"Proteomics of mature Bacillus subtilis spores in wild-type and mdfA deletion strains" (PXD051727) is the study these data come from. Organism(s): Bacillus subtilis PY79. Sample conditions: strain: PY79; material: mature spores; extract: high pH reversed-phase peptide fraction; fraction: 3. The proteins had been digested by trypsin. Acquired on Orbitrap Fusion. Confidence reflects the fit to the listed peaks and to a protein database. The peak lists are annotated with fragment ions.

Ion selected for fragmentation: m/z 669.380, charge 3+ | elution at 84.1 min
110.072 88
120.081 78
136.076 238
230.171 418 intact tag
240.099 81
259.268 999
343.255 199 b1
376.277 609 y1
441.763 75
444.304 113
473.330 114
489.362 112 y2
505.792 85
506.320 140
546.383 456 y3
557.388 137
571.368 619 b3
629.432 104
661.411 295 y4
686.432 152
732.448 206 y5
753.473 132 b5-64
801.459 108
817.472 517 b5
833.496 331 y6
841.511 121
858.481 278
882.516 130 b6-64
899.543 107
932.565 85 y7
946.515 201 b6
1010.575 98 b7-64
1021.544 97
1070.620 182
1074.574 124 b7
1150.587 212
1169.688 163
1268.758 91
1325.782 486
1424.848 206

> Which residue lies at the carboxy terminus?
K = lysine.

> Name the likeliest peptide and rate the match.
[+229.1629]-ILDVM[+15.9949]EQVTADGIK[+229.1629]
Conf.: secure
Other possibilities: n/a